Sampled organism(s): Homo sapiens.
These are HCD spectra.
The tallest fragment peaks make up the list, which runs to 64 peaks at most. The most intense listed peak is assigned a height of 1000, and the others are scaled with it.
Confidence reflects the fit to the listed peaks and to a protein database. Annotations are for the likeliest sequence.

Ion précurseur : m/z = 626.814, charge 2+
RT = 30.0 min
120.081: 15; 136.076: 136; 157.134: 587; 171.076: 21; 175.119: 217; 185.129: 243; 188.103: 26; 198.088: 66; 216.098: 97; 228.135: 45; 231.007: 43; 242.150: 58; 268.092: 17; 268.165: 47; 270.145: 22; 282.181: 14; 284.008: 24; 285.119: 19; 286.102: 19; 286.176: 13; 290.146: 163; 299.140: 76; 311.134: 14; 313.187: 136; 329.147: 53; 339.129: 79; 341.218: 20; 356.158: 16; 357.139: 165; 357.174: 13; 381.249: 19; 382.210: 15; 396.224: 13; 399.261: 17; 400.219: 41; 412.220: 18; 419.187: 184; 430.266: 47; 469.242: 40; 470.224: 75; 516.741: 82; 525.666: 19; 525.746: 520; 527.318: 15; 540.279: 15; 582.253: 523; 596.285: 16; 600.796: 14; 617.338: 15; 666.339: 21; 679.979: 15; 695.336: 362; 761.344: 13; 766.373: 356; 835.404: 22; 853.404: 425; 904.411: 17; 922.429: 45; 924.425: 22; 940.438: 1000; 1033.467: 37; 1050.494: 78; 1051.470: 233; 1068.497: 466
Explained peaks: Imm-Y = 136.08, a2 = 157.13, y1 = 175.12, b2 = 185.13, QS-28 internal = 188.10, QS-18 internal = 198.09, QS internal = 216.10, IQ internal = 242.15, y2 = 290.15, b3 = 313.19, b4-18 = 382.21, b4 = 400.22, y3 = 419.19, b5-18 = 469.24, b5-17 = 470.22, y9-18^2 = 525.75, b6-18 = 540.28, y4 = 582.25, y5 = 695.34, y6 = 766.37, y7 = 853.40, y8-18 = 922.43, y8 = 940.44, y9-18 = 1050.49, y9-17 = 1051.47, y9 = 1068.50
Candidates, best first:
  AIQSSALYEDR (99%)
Modifications: none
Explained intensity: 84%
Bond coverage: 9 of 10
Source protein: Argininosuccinate synthase (ASS1, P00966)
Neutral mass: 1251.613 Da